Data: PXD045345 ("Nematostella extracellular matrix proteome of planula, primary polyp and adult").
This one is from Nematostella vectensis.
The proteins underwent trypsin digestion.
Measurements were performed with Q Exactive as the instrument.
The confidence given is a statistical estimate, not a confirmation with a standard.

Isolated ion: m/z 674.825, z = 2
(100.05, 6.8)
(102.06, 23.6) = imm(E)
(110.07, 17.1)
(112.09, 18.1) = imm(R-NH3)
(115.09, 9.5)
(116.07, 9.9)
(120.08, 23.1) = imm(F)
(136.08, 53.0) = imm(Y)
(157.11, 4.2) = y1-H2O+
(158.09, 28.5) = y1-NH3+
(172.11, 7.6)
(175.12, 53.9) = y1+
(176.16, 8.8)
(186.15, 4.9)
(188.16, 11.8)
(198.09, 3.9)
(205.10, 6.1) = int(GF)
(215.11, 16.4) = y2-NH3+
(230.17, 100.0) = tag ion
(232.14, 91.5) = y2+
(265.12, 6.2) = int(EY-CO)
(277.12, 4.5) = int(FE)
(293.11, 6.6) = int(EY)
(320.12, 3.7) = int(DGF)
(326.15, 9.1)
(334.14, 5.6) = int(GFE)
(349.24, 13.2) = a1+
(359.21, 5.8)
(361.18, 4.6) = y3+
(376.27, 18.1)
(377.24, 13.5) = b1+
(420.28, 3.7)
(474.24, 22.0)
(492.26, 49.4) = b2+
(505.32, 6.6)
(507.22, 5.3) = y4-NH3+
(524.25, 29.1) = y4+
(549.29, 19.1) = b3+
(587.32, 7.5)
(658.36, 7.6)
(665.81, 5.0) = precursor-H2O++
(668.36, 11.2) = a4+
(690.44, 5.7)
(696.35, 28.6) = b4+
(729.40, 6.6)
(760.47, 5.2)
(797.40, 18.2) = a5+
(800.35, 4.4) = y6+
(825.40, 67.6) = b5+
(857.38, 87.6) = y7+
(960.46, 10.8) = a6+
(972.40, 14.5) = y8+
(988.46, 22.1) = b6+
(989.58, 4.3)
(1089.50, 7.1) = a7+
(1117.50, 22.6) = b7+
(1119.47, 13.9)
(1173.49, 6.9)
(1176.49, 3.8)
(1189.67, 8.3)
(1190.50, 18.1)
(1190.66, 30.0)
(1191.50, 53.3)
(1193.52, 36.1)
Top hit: [TMT6plex]-FDGFEYEGR (very strong)
Mods: a TMT 6/10/11-plex tag on the N-terminus
Chemical formula: C59[13C]4H86N13[15N]O19
Explained intensity: 71%
Bonds covered: 8 of 8
Protein's organism: Nematostella vectensis
Precursor neutral mass: 1347.635 Da
Residues whose order the peaks leave open: none